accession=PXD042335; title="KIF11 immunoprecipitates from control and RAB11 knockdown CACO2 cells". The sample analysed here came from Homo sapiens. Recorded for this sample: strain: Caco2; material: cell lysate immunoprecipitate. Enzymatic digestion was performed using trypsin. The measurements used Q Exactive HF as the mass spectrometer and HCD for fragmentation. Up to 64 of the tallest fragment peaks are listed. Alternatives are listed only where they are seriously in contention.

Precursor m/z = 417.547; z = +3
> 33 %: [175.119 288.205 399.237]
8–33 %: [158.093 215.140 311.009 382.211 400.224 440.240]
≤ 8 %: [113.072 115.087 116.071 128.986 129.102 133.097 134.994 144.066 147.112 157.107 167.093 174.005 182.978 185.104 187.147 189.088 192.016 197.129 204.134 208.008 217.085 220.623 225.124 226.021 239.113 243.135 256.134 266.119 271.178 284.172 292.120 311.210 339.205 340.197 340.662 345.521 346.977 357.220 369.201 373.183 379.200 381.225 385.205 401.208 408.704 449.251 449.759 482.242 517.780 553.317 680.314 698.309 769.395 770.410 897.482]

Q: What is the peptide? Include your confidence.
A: DTHKSEIAH(cam)R
Est. probability: 90%
Other candidates: -

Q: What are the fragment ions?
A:
| m/z | ion |
|---|---|
| 158.093 | y1-NH3 |
| 175.119 | y1 |
| 185.104 | y2²⁺ |
| 189.088 | a2 |
| 217.085 | b2 |
| 220.623 | y3²⁺ |
| 345.521 | y8³⁺ |
| 369.201 | y2 |
| 385.205 | y6²⁺ |
| 401.208 | int(SEIA) |
| 440.240 | y3 |
| 449.251 | y7²⁺ |
| 482.242 | b4 |
| 517.780 | y8²⁺ |
| 553.317 | y4 |
| 698.309 | b6 |
| 769.395 | y6 |
| 897.482 | y7 |